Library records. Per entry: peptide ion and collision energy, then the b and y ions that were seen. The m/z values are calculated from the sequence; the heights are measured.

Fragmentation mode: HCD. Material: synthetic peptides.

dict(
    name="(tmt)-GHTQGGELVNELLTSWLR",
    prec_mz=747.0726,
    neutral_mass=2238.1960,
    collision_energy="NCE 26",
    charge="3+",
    msms=[
    (175.119, 4, "y1+"),
    (288.203, 4, "y2+"),
    (327.182, 6, "b4++"),
    (355.693, 4, "b5++"),
    (384.204, 6, "b6++"),
    (424.251, 4, "b2+"),
    (448.725, 77, "b7++"),
    (474.282, 7, "y3+"),
    (505.267, 100, "b8++"),
    (525.298, 2, "b3+"),
    (554.801, 36, "b9++"),
    (561.314, 14, "y4+"),
    (566.311, 1, "y9++"),
    (611.823, 22, "b10++"),
    (615.846, 2, "y10++"),
    (653.357, 3, "b4+"),
    (662.362, 40, "y5+"),
    (676.344, 71, "b11++"),
    (710.378, 5, "b5+"),
    (732.886, 29, "b12++"),
    (767.400, 3, "b6+"),
    (775.446, 37, "y6+"),
    (789.428, 9, "b13++"),
    (839.952, 2, "b14++"),
    (888.530, 22, "y7+"),
    (896.442, 8, "b7+"),
    (1009.526, 8, "b8+"),
    (1017.573, 10, "y8+"),
    (1108.595, 9, "b9+"),
    (1131.616, 34, "y9+"),
    (1230.684, 8, "y10+"),
    (1343.768, 3, "y11+")
]
)

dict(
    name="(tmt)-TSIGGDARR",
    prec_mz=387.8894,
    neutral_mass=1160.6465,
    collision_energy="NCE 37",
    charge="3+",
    msms=[
    (175.119, 60, "y1+"),
    (201.632, 100, "y3++"),
    (259.146, 2, "y4++"),
    (316.167, 7, "y6++"),
    (331.218, 16, "b1+"),
    (372.709, 3, "y7++"),
    (402.257, 4, "y3+"),
    (416.225, 5, "y8++"),
    (418.250, 50, "b2+"),
    (494.275, 2, "b8++"),
    (531.334, 7, "b3+"),
    (588.355, 4, "b4+"),
    (631.327, 6, "y6+"),
    (645.377, 4, "b5+"),
    (760.404, 23, "b6+")
]
)

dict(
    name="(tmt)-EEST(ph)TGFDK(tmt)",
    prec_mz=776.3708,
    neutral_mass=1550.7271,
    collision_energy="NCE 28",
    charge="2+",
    msms=[
    (359.213, 26, "b1+"),
    (376.276, 100, "y1+"),
    (488.255, 33, "b2+"),
    (491.303, 12, "y2+"),
    (575.287, 13, "b3+"),
    (638.371, 8, "y3+"),
    (695.393, 27, "y4+"),
    (756.301, 6, "b4+"),
    (796.440, 71, "y5+"),
    (1064.486, 4, "y7+"),
    (1176.466, 24, "b8+")
]
)

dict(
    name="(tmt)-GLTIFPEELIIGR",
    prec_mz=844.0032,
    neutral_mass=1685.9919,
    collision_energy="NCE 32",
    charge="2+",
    msms=[
    (175.119, 27, "y1+"),
    (232.140, 12, "y2+"),
    (287.192, 28, "b1+"),
    (345.224, 10, "y3+"),
    (400.276, 54, "b2+"),
    (458.309, 6, "y4+"),
    (501.323, 59, "b3+"),
    (571.393, 36, "y5+"),
    (614.407, 76, "b4+"),
    (700.435, 25, "y6+"),
    (761.476, 100, "b5+"),
    (829.478, 3, "y7+"),
    (858.529, 2, "b6+"),
    (926.531, 77, "y8+"),
    (987.571, 17, "b7+"),
    (1073.599, 59, "y9+"),
    (1116.614, 34, "b8+"),
    (1186.683, 25, "y10+"),
    (1229.698, 21, "b9+"),
    (1287.731, 40, "y11+"),
    (1342.782, 15, "b10+"),
    (1400.815, 10, "y12+"),
    (1455.866, 6, "b11+"),
    (1512.887, 7, "b12+")
]
)

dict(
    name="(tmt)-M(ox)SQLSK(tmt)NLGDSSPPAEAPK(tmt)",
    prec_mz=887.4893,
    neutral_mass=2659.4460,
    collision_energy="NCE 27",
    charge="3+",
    msms=[
    (376.276, 5, "y1+"),
    (377.206, 6, "b1+"),
    (421.253, 2, "y6++"),
    (464.238, 2, "b2+"),
    (469.779, 100, "y7++"),
    (473.328, 48, "y2+"),
    (513.295, 2, "y8++"),
    (544.366, 25, "y3+"),
    (575.339, 5, "b6++"),
    (592.296, 2, "b3+"),
    (632.360, 5, "b7++"),
    (673.408, 6, "y4+"),
    (688.902, 13, "b8++"),
    (705.380, 2, "b4+"),
    (717.413, 6, "b9++"),
    (744.445, 2, "y5+"),
    (774.926, 72, "b10++"),
    (818.442, 15, "b11++"),
    (841.498, 19, "y6+"),
    (861.958, 70, "b12++"),
    (935.028, 2, "y14++"),
    (938.551, 41, "y7+"),
    (978.544, 4, "y15++"),
    (994.530, 4, "b15++"),
    (1035.086, 2, "y16++"),
    (1059.051, 12, "b16++"),
    (1094.570, 9, "b17++"),
    (1099.115, 3, "y17++"),
    (1112.615, 22, "y9+"),
    (1142.631, 4, "y18++"),
    (1227.642, 2, "y10+"),
    (1284.663, 3, "y11+"),
    (1397.747, 1, "y12+"),
    (1722.910, 3, "b12+")
]
)

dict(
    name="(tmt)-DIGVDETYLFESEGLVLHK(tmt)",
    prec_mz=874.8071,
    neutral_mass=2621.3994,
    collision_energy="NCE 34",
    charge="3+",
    msms=[
    (257.171, 42, "y2++"),
    (313.713, 27, "y3++"),
    (345.197, 18, "b1+"),
    (363.247, 23, "y4++"),
    (376.276, 84, "y1+"),
    (419.789, 13, "y5++"),
    (513.335, 100, "y2+"),
    (614.371, 27, "b4+"),
    (626.419, 91, "y3+"),
    (725.487, 35, "y4+"),
    (729.398, 30, "b5+"),
    (858.441, 24, "b6+"),
    (895.593, 33, "y6+"),
    (959.488, 59, "b7+"),
    (1024.635, 14, "y7+"),
    (1111.667, 30, "y8+"),
    (1122.552, 54, "b8+"),
    (1235.636, 56, "b9+"),
    (1240.710, 22, "y9+")
]
)

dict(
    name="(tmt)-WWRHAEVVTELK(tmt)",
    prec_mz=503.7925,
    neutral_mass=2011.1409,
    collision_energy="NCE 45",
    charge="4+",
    msms=[
    (245.184, 1, "y2++"),
    (299.168, 1, "b4+++"),
    (365.861, 2, "b6+++"),
    (376.276, 97, "y1+"),
    (379.719, 10, "b3++"),
    (416.250, 7, "b1+"),
    (448.248, 13, "b4++"),
    (483.767, 18, "b5++"),
    (489.360, 42, "y2+"),
    (548.288, 100, "b6++"),
    (597.822, 18, "b7++"),
    (602.329, 4, "b2+"),
    (618.402, 11, "y3+"),
    (647.356, 4, "b8++"),
    (719.450, 6, "y4+"),
    (758.430, 6, "b3+"),
    (966.526, 1, "b5+"),
    (1095.569, 6, "b6+"),
    (1194.637, 2, "b7+")
]
)

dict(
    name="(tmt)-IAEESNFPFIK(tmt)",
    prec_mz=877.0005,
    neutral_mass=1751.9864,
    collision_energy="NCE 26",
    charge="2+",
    msms=[
    (343.254, 57, "b1+"),
    (376.276, 88, "y1+"),
    (414.291, 26, "b2+"),
    (489.360, 20, "y2+"),
    (543.334, 37, "b3+"),
    (636.428, 6, "y3+"),
    (672.377, 37, "b4+"),
    (705.877, 1, "y10++"),
    (733.481, 100, "y4+"),
    (759.409, 14, "b5+"),
    (873.452, 30, "b6+"),
    (880.549, 22, "y5+"),
    (994.592, 13, "y6+"),
    (1020.520, 77, "b7+"),
    (1081.624, 27, "y7+"),
    (1210.667, 17, "y8+"),
    (1264.641, 14, "b9+"),
    (1339.710, 11, "y9+"),
    (1377.725, 28, "b10+"),
    (1410.747, 34, "y10+")
]
)

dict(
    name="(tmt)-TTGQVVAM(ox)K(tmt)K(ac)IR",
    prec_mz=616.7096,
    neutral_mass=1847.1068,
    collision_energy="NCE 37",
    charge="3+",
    msms=[
    (175.119, 97, "y1+"),
    (288.203, 11, "y2+"),
    (331.218, 33, "b1+"),
    (432.266, 16, "b2+"),
    (458.309, 17, "y3+"),
    (489.287, 23, "b3+"),
    (517.323, 6, "y6++"),
    (695.910, 11, "b9++"),
    (708.932, 5, "y10++"),
    (716.414, 100, "b5+"),
    (759.455, 15, "y11++"),
    (780.963, 10, "b10++"),
    (837.505, 11, "b11++"),
    (886.520, 13, "b7+"),
    (1132.707, 5, "y7+")
]
)

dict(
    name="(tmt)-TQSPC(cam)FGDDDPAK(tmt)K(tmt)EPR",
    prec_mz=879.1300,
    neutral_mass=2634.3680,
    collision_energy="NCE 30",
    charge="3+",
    msms=[
    (175.119, 3, "y1+"),
    (272.172, 25, "y2+"),
    (331.218, 7, "b1+"),
    (459.276, 8, "b2+"),
    (546.308, 11, "b3+"),
    (642.414, 100, "y7++"),
    (699.927, 13, "y8++"),
    (757.441, 8, "y9++"),
    (758.472, 2, "y4+"),
    (803.392, 2, "b5+"),
    (950.460, 2, "b6+"),
    (1045.541, 5, "y14++"),
    (1089.057, 2, "y15++"),
    (1122.509, 7, "b8+"),
    (1182.609, 7, "b15++"),
    (1231.135, 3, "b16++"),
    (1237.536, 8, "b9+"),
    (1283.820, 7, "y7+"),
    (1352.563, 34, "b10+")
]
)